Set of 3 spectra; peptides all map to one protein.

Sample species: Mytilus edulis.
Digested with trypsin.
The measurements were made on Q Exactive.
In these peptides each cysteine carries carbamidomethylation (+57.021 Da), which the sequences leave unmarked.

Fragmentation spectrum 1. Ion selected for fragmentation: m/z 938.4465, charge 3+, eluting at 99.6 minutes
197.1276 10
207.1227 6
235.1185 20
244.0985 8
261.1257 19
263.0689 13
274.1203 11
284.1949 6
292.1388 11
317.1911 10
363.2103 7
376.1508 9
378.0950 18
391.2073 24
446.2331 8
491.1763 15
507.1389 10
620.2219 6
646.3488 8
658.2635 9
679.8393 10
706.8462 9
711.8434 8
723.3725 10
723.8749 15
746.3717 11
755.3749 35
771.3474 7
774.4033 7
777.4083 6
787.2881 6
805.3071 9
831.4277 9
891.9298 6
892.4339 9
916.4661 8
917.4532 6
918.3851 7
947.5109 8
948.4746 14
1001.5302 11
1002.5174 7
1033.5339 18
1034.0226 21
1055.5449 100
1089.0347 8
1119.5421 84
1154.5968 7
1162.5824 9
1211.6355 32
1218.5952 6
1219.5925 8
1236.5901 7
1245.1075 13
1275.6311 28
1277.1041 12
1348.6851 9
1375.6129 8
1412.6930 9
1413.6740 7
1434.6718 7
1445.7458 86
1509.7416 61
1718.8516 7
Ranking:
1. IM[Oxidation]DDEQGLLCIPHGVPTM[Oxidation]QSIEAAR (almost certain)
Identified fragments: 1055.5449 y10-CH4SO+, 1445.7458 y14-CH4SO+, 1119.5421 y10+, 1509.7416 y14+, 755.3749 y14++, 1211.6355 y12-CH4SO+, 1275.6311 y12+, 391.2073 internal-PHGV, 235.1185 internal-PH, 261.1257 b2+, 1033.5339 y19++, 378.0950 internal-M[Oxidation]DD, 723.8749 y14-CH4SO++ isotope, 491.1763 b4+, 948.4746 y17++, 263.0689 internal-M[Oxidation]D, 1245.1075 y23-CH4SO++, 1277.1041 y23++, 746.3717 y14-H2O++, 292.1388 internal-PHG, 1001.5302 y19-CH4SO++, 274.1203 internal-LC, 317.1911 y3+, 197.1276 b2-CH4SO+, 507.1389 internal-M[Oxidation]DDE, 723.3725 y14-CH4SO++, 1348.6851 y13-CH4SO+, 376.1508 b3+, 892.4339 y16++ isotope, 706.8462 y13++, 805.3071 b7+, 1412.6930 y13+, 1219.5925 y22++, 446.2331 y4+, 646.3488 y6+, 1089.0347 y20-NH3++, 1718.8516 y16-CH4SO+, 774.4033 y7+, 918.3851 b8+, 891.9298 y16++, 207.1227 internal-PH-CO, 787.2881 b7-H2O+, 620.2219 b5+, 1218.5952 y11+, 284.1949 internal-GLL

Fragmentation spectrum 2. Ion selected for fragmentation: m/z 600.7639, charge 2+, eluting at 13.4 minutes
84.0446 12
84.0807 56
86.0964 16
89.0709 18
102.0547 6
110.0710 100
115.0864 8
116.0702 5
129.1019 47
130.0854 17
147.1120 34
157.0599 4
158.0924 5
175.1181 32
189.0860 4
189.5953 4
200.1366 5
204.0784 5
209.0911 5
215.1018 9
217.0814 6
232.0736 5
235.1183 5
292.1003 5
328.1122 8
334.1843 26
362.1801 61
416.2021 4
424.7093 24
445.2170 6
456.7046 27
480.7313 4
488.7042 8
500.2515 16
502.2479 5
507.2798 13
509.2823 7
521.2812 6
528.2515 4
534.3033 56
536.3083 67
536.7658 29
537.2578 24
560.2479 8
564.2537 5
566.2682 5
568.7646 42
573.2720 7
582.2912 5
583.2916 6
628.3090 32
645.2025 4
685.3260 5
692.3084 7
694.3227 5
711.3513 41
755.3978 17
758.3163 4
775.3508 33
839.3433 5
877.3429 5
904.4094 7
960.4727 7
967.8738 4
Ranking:
1. [Gln->pyro-Glu]-QIHM[Oxidation]QNQM[Oxidation]R (almost certain)
Identified fragments: 110.0710 H immonium, 362.1801 b3+, 568.7646 p-CH4SO++, 775.3508 y6-CH4SO+, 628.3090 y5-CH4SO+, 175.1181 y1+, 456.7046 y7-CH4SO++, 334.1843 a3+, 86.0964 L/I immonium, 500.2515 y4-CH4SO+, 84.0446 a1+, 488.7042 y7++, 573.2720 b5-CH4SO+, 692.3084 y5+, 445.2170 b4-CH4SO+, 839.3433 y6+, 158.0924 y1-NH3+, 564.2537 y4+

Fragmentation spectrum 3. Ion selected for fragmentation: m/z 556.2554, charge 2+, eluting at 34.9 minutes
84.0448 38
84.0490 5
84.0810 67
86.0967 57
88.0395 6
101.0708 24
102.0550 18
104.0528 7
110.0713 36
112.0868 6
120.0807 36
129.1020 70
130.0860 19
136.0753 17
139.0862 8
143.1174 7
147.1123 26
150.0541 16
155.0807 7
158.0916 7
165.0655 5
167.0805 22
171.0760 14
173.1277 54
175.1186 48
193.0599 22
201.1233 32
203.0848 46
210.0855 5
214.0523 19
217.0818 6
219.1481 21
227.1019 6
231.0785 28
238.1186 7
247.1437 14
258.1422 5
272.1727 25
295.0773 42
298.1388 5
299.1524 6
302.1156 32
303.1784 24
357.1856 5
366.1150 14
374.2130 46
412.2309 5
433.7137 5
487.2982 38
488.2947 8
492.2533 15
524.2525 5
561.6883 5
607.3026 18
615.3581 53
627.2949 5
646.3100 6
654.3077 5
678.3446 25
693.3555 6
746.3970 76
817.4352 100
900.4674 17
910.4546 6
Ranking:
1. M[Oxidation]M[Oxidation]AMQIAGAR (almost certain)
Identified fragments: 817.4352 y8+, 746.3970 y7+, 86.0967 L/I immonium, 615.3581 y6+, 175.1186 y1+, 374.2130 y4+, 295.0773 b2+, 487.2982 y5+, 84.0448 Q-NH3 immonium, 302.1156 b3-CH4SO+, 231.0785 b2-CH4SO+, 101.0708 Q immonium, 303.1784 y3+, 900.4674 y9-CH4SO+, 366.1150 b3+, 104.0528 M immonium, 158.0916 y1-NH3+, 112.0868 R-NH3 immonium, 357.1856 y4-NH3+

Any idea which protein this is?
Plasminogen receptor (KT) (MEDL_8679, A0A8S3QFW2).

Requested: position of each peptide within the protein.
QIHMQNQMR (31-39), MMAMQIAGAR (42-51), IMDDEQGLLCIPHGVPTMQSIEAAR (113-137).

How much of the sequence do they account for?
29% coverage, from 44 of 153 residues.